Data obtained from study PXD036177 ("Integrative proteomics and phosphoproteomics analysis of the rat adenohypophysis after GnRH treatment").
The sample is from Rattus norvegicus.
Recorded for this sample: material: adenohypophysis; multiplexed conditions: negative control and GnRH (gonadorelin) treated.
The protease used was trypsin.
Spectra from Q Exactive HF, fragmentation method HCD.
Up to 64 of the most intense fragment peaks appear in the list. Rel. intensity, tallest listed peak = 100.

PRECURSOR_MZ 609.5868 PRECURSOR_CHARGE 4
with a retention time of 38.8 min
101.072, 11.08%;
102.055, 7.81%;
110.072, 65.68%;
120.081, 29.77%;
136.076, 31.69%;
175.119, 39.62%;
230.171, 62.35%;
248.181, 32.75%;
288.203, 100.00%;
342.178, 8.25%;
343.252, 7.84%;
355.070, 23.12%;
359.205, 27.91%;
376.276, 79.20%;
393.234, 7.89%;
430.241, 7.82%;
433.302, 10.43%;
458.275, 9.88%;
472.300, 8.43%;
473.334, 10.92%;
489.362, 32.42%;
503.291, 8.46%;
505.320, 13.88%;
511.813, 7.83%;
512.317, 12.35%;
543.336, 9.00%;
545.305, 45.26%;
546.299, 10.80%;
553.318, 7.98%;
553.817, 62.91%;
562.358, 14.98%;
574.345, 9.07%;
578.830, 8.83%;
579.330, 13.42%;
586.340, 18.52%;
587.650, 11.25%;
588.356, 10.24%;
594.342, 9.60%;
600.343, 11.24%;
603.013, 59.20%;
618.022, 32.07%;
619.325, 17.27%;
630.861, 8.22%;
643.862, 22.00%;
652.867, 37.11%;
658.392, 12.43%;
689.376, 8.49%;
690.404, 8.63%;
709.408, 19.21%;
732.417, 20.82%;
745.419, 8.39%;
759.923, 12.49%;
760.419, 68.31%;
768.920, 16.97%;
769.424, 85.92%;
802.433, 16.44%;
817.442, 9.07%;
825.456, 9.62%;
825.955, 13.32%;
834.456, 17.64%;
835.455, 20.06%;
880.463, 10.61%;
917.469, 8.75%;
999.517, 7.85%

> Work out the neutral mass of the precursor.
In daltons, 2434.318, from (m/z − 1.00728) × 4.

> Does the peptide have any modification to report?
Yes, the peptide carries a TMT 6/10/11-plex tag on the N-terminus and a TMT 6/10/11-plex tag on K2.

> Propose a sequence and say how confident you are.
  [TMT6plex]-QK[TMT6plex]EFDPTITDGSLSVPSR: high

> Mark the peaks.
101.072 is imm Q | 102.055 is imm E | 120.081 is imm F | 175.119 is y1 | 230.171 is whole tag | 342.178 is y3-NH3 | 359.205 is y3 | 458.275 is y4 | 545.305 is y5 | 553.817 is b5^2 | 643.862 is b7-H2O^2 | 652.867 is b7^2 | 658.392 is y6 | 709.408 is b8^2 | 745.419 is y7 | 759.923 is b9^2 | 802.433 is y8 | 817.442 is b10^2 | 880.463 is b12-H2O^2 | 917.469 is y9

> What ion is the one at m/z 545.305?
mz=545.305; ion=y5; description=the last 5 residues (SVPSR), charge 1+